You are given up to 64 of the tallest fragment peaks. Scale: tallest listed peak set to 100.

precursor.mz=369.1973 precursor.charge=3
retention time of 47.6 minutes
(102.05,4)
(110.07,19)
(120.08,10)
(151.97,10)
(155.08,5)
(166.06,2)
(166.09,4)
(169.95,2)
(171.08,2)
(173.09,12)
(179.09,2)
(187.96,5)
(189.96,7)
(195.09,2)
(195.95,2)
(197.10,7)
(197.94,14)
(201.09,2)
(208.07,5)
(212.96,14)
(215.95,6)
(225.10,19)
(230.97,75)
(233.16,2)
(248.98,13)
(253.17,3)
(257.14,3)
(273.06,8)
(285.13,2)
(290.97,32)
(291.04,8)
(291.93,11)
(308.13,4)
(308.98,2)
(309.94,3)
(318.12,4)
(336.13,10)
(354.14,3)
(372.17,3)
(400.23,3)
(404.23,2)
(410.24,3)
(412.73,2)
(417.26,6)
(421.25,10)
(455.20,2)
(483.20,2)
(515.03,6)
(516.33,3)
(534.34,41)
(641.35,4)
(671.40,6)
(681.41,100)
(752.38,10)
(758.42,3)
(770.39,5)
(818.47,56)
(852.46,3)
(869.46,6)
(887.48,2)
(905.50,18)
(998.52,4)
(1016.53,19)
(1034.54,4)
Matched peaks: [(102.05, "immonium E"), (110.07, "immonium H"), (120.08, "immonium F"), (166.09, "y1"), (173.09, "a2"), (197.10, "int SH-CO"), (201.09, "b2"), (225.10, "int SH"), (257.14, "int HF-CO"), (285.13, "int HF"), (336.13, "int ESH-H2O"), (354.14, "int ESH"), (372.17, "int SHF"), (404.23, "y3-NH3"), (417.26, "int FLR"), (421.25, "y3"), (516.33, "y4-H2O"), (534.34, "y4"), (681.41, "y5"), (818.47, "y6"), (887.48, "y7-H2O"), (905.50, "y7"), (1016.53, "y8-H2O"), (1034.54, "y8")]
Assignment: AESHFLRVF - very high
Mods: none; Formula: C52H76N14O13; Calculated monoisotopic mass: 1104.5716 Da; Precursor mass error: -1.4 ppm; Bonds covered: 7 of 8; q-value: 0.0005; Protein's organism: Homo sapiens; Measured neutral mass: 1104.570 Da; Order not fixed by the main ion series: R7-V8

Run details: The sample derives from Homo sapiens. Was there a digestion step? No, the peptides were measured without protease treatment. Run on Orbitrap Fusion Lumos.